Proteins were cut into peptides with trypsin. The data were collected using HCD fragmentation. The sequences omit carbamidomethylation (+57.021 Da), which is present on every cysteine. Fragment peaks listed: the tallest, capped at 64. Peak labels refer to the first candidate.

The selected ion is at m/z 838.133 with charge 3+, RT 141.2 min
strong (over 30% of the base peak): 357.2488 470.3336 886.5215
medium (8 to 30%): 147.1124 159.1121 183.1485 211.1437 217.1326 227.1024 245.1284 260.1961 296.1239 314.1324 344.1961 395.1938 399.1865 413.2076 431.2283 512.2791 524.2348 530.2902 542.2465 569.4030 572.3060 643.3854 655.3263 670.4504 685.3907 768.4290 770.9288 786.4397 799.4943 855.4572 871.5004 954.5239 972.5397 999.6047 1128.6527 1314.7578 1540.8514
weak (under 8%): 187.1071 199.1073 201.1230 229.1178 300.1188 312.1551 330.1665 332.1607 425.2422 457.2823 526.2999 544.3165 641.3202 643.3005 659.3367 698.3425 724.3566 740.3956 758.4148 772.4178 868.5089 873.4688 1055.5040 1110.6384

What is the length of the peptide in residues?
A total of 23 residues.

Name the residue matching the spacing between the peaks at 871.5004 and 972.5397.
The spacing comes out at 101.0393. That corresponds to threonine (T), residue mass 101.0477.

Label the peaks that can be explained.
147.1124 = y(1) | 260.1961 = y(2) | 357.2488 = y(3) | 470.3336 = y(4) | 569.4030 = y(5) | 670.4504 = y(6) | 799.4943 = y(7) | 886.5215 = y(8) | 999.6047 = y(9) | 1128.6527 = y(10) | 1314.7578 = y(12) | 1540.8514 = y(14) | 770.9288 = y(14)^2 | 187.1071 = b(2) | 431.2283 = b(4) | 530.2902 = b(5) | 643.3854 = b(6) | 758.4148 = b(7) | 871.5004 = b(8) | 972.5397 = b(9) | 868.5089 = y(8)-18 | 1110.6384 = y(10)-18 | 512.2791 = b(5)-18 | 740.3956 = b(7)-18 | 954.5239 = b(9)-18 | 159.1121 = a(2) | 183.1485 = internal-LP-28 | 199.1073 = internal-TP | 201.1230 = internal-LS | 211.1437 = internal-LP | 217.1326 = internal-PF-28 | 227.1024 = internal-PE | 229.1178 = internal-LD | 245.1284 = internal-PF | 296.1239 = internal-PES-18 | 312.1551 = internal-DLT-18 | 314.1324 = internal-PES | 330.1665 = internal-DLT | 332.1607 = internal-SPF | 344.1961 = internal-PFV | 457.2823 = internal-PFVL | 542.2465 = internal-PESVE | 572.3060 = internal-PFVLD | 655.3263 = internal-PESVEL | 685.3907 = internal-PFVLDL

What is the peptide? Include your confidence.
VSPFVLDLTPESVELSETVLPLK
Posterior probability: 99%

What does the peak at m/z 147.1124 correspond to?
m/z 147.1124 is y(1): the last residue (K), charge 1+.

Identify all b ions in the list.
b2, b4, b5, b6, b7, b8 and b9.

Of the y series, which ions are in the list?
y1, y2, y3, y4, y5, y6, y7, y8, y9, y10, y12 and y14.